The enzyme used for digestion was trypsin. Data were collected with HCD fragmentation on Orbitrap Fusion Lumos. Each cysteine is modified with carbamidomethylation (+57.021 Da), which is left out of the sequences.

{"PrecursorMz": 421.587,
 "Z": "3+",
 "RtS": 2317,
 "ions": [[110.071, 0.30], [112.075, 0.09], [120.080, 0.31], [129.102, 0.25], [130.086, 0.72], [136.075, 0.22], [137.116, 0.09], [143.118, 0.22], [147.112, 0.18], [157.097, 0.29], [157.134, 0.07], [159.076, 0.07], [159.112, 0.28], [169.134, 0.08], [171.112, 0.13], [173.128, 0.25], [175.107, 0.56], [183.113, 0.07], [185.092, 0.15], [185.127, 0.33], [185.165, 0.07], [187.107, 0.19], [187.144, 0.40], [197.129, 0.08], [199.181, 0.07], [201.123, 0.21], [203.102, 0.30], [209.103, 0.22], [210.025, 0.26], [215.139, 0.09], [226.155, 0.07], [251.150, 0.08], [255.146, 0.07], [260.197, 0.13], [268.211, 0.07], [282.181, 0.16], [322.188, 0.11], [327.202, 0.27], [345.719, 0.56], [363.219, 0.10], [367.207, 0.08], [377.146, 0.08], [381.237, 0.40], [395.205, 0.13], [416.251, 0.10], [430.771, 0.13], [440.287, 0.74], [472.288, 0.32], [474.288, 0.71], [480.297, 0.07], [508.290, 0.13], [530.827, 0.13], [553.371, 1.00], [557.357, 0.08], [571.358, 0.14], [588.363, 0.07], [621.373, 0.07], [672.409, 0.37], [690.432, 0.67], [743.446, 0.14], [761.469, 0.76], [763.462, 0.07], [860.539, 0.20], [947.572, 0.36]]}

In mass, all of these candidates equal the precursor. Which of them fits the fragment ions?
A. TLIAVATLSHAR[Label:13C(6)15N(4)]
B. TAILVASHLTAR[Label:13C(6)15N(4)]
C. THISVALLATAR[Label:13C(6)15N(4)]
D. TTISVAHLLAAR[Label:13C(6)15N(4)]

(D)
Matched fragment ions of the b and y series: 2 for A, 1 for B, 1 for C and 14 for D.

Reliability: 99%
Explained peaks: 110.071 immonium H, 143.118 internal VA-CO, 159.112 internal SV-CO, 171.112 internal VA, 173.128 internal IS-CO, 175.107 a2, 183.113 internal IS-H2O, 185.092 b2-H2O, 185.127 y1, 187.107 internal SV, 187.144 internal TI-CO, 197.129 internal TI-H2O, 201.123 internal IS, 203.102 b2, 209.103 internal AH, 215.139 internal TI, 251.150 internal HL, 322.188 internal AHL, 327.202 y3, 345.719 y6++, 381.237 y7++, 395.205 internal SVAH, 430.771 y8++, 440.287 y4, 474.288 y9++, 530.827 y10++, 553.371 y5, 690.432 y6, 761.469 y7, 860.539 y8, 947.572 y9